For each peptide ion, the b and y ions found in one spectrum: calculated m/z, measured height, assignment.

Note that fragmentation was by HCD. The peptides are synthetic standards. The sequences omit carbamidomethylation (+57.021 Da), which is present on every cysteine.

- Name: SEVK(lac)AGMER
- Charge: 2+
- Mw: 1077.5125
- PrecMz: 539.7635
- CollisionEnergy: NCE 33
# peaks
ion 175.119: 0.91 y1
ion 217.082: 0.74 b2
ion 304.162: 0.09 y2
ion 316.150: 0.13 b3
ion 382.192: 0.07 y6 2+
ion 431.726: 0.07 y7 2+
ion 435.202: 0.08 y3
ion 492.223: 0.43 y4
ion 563.261: 1.00 y5
ion 587.304: 0.08 b5
ion 763.377: 0.70 y6
ion 862.445: 0.41 y7

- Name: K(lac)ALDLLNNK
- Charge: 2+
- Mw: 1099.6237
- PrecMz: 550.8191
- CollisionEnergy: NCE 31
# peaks
ion 147.113: 0.56 y1
ion 261.156: 0.29 y2
ion 272.160: 1.00 b2
ion 375.199: 0.61 y3
ion 385.245: 0.48 b3
ion 450.761: 0.02 y8 2+
ion 488.283: 0.66 y4
ion 500.271: 0.30 b4
ion 613.356: 0.05 b5
ion 716.394: 0.36 y6
ion 829.478: 0.84 y7
ion 900.515: 0.29 y8

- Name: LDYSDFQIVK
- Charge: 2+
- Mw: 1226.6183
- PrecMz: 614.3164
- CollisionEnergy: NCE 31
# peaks
ion 147.113: 0.24 y1
ion 229.118: 1.00 b2
ion 246.181: 0.05 y2
ion 359.265: 0.22 y3
ion 500.261: 0.13 y8 2+
ion 594.241: 0.03 b5
ion 634.392: 0.11 y5
ion 749.419: 0.10 y6
ion 836.451: 0.17 y7
ion 869.368: 0.03 b7
ion 999.515: 0.21 y8
ion 1114.542: 0.09 y9

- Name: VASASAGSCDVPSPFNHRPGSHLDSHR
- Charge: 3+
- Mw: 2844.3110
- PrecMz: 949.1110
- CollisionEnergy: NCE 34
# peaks
ion 171.113: 0.17 b2
ion 175.119: 0.26 y1
ion 258.145: 0.12 b3
ion 312.178: 0.05 y2
ion 329.182: 0.03 b4
ion 399.210: 0.51 y3
ion 487.251: 0.03 b6
ion 514.237: 0.02 y4
ion 581.297: 0.05 y10 2+
ion 627.321: 0.02 y5
ion 649.827: 0.04 y11 2+
ion 828.909: 0.16 y14 2+
ion 872.425: 0.10 y15 2+
ion 920.951: 1.00 y16 2+
ion 970.485: 0.51 y17 2+
ion 1005.486: 0.14 y9
ion 1027.999: 0.15 y18 2+
ion 1108.014: 0.17 y19 2+
ion 1151.530: 0.18 y20 2+
ion 1180.041: 0.36 y21 2+
ion 1215.559: 0.27 y22 2+
ion 1259.075: 0.21 y23 2+
ion 1294.594: 0.03 y24 2+
ion 1338.110: 0.09 y25 2+

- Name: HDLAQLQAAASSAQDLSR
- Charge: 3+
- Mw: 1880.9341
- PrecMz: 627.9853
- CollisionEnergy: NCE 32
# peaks
ion 127.050: 0.04 b2 2+
ion 175.119: 0.58 y1
ion 219.111: 0.06 b4 2+
ion 253.093: 0.16 b2
ion 262.151: 0.18 y2
ion 283.140: 0.24 b5 2+
ion 339.682: 0.58 b6 2+
ion 366.177: 0.10 b3
ion 375.235: 0.31 y3
ion 388.698: 0.07 y7 2+
ion 403.711: 0.68 b7 2+
ion 437.214: 0.35 b4
ion 439.230: 1.00 b8 2+
ion 474.749: 0.19 b9 2+
ion 490.262: 0.24 y4
ion 503.252: 0.10 y10 2+
ion 565.273: 0.97 b5
ion 597.299: 0.10 b12 2+
ion 618.321: 0.63 y5
ion 659.341: 0.05 y13 2+
ion 678.357: 0.77 b6
ion 689.358: 0.48 y6
ion 723.371: 0.02 y14 2+
ion 776.390: 0.62 y7
ion 806.416: 0.24 b7
ion 810.902: 0.02 b16 2+
ion 863.422: 0.75 y8
ion 872.945: 0.02 y17 2+
ion 877.453: 0.17 b8
ion 934.459: 0.60 y9
ion 948.490: 0.11 b9
ion 1005.496: 0.48 y10
ion 1019.527: 0.03 b10
ion 1076.533: 0.35 y11
ion 1106.559: 0.07 b11
ion 1204.592: 0.01 y12

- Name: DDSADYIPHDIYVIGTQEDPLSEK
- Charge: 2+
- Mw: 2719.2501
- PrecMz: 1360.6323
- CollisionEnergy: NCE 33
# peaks
ion 147.113: 0.11 y1
ion 231.061: 0.07 b2
ion 276.155: 0.07 y2
ion 363.187: 0.28 y3
ion 389.130: 0.13 b4
ion 504.157: 0.32 b5
ion 573.324: 1.00 y5
ion 667.221: 0.26 b6
ion 688.351: 0.15 y6
ion 970.984: 0.10 y17 2+
ion 1103.521: 0.22 y10
ion 1216.606: 0.27 y11
ion 1315.674: 0.12 y12
ion 1478.737: 0.08 y13
ion 1504.659: 0.09 b13
ion 1940.960: 0.10 y17

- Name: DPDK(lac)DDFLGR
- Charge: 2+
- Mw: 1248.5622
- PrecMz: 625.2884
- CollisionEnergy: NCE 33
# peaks
ion 175.119: 0.40 y1
ion 213.087: 0.30 b2
ion 232.140: 0.45 y2
ion 304.164: 0.04 y5 2+
ion 328.114: 0.22 b3
ion 345.224: 0.19 y3
ion 461.735: 0.04 y7 2+
ion 492.293: 0.35 y4
ion 528.230: 0.12 b4
ion 567.775: 0.49 y9 2+
ion 607.320: 0.53 y5
ion 643.257: 0.12 b5
ion 722.347: 1.00 y6
ion 758.284: 0.05 b6
ion 922.463: 0.66 y7
ion 1037.490: 0.83 y8

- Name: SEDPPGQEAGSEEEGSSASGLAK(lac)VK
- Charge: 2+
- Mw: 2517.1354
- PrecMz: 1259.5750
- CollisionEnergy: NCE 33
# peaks
ion 147.113: 0.04 y1
ion 246.181: 0.05 y2
ion 332.109: 0.10 b3
ion 429.162: 0.05 b4
ion 446.297: 0.14 y3
ion 517.334: 0.22 y4
ion 687.440: 0.05 y6
ion 711.294: 0.13 b7
ion 840.337: 0.13 b8
ion 845.509: 0.06 y8
ion 911.374: 0.13 b9
ion 932.541: 0.13 y9
ion 1019.573: 0.06 y10
ion 1045.498: 0.14 y21 2+
ion 1076.595: 0.15 y11
ion 1094.024: 1.00 y22 2+
ion 1205.637: 0.10 y12
ion 1334.680: 0.12 y13
ion 1463.722: 0.06 y14
ion 1607.776: 0.18 y16
ion 1678.813: 0.14 y17

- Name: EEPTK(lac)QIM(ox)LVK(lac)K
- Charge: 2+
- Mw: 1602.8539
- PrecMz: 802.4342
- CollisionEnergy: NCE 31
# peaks
ion 147.113: 0.56 y1
ion 259.092: 0.15 b2
ion 347.229: 0.77 y2
ion 356.145: 0.01 b3
ion 446.297: 0.31 y3
ion 457.193: 0.01 b4
ion 523.247: 0.01 b8 2+
ion 559.381: 0.13 y4
ion 574.341: 0.18 y8 2+
ion 624.865: 0.06 y9 2+
ion 657.309: 0.05 b5
ion 673.392: 1.00 y10 2+
ion 706.417: 0.31 y5
ion 819.501: 0.33 y6
ion 898.452: 0.06 b7
ion 947.559: 0.25 y7
ion 1147.676: 0.07 y8
ion 1248.723: 0.07 y9
ion 1257.640: 0.01 b10
ion 1345.776: 0.13 y10

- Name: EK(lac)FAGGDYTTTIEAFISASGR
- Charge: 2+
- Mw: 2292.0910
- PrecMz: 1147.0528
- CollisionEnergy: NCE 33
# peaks
ion 175.119: 0.65 y1
ion 232.140: 0.09 y2
ion 319.172: 0.17 y3
ion 330.166: 1.00 b2
ion 390.210: 0.20 y4
ion 477.234: 0.85 b3
ion 477.242: 0.85 y5
ion 590.326: 0.29 y6
ion 737.394: 0.26 y7
ion 808.431: 0.40 y8
ion 937.474: 0.68 y9
ion 1050.558: 0.32 y10
ion 1151.605: 0.18 y11
ion 1252.653: 0.34 y12
ion 1353.701: 0.20 y13

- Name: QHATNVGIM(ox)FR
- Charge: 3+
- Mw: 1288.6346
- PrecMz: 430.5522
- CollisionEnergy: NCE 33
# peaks
ion 175.119: 0.47 y1
ion 266.125: 0.35 b2
ion 276.630: 0.04 b5 2+
ion 291.657: 0.06 y4 2+
ion 322.187: 0.31 y2
ion 337.162: 0.25 b3
ion 438.210: 0.11 b4
ion 469.223: 0.78 y3
ion 552.253: 0.54 b5
ion 582.307: 0.32 y4
ion 639.328: 1.00 y5
ion 708.342: 0.10 b7

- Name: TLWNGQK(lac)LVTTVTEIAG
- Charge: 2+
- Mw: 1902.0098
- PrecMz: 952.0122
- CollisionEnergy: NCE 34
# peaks
ion 147.076: 0.22 y2
ion 215.139: 0.86 b2
ion 260.160: 0.27 y3
ion 401.218: 0.39 b3
ion 490.251: 0.07 y5
ion 507.274: 0.67 b8 2+
ion 515.261: 0.29 b4
ion 556.809: 0.57 b9 2+
ion 572.283: 0.14 b5
ion 589.319: 0.14 y6
ion 607.332: 0.14 b10 2+
ion 700.341: 0.35 b6
ion 900.457: 0.94 b7
ion 1013.541: 1.00 b8
ion 1112.610: 0.85 b9
ion 1213.658: 0.24 b10
ion 1314.705: 0.06 b11

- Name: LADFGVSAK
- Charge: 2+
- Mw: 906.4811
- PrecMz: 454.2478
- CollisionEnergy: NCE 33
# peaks
ion 147.113: 0.19 y1
ion 185.128: 0.46 b2
ion 218.150: 0.19 y2
ion 300.155: 0.20 b3
ion 304.674: 0.02 y6 2+
ion 305.182: 0.85 y3
ion 404.250: 0.14 y4
ion 447.224: 0.01 b4
ion 461.272: 0.48 y5
ion 504.245: 0.01 b5
ion 608.340: 0.63 y6
ion 723.367: 1.00 y7
ion 794.404: 0.79 y8

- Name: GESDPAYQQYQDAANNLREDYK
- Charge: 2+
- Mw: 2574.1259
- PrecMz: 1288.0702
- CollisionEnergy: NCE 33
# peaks
ion 147.113: 0.18 y1
ion 310.176: 0.43 y2
ion 720.284: 0.40 b7
ion 1009.964: 0.32 y16 2+
ion 1051.517: 0.24 y8
ion 1094.009: 1.00 y18 2+
ion 1122.554: 0.45 y9
ion 1193.591: 0.54 y10
ion 1308.618: 0.19 y11
ion 1436.676: 0.39 y12
ion 1599.740: 0.47 y13
ion 1727.798: 0.18 y14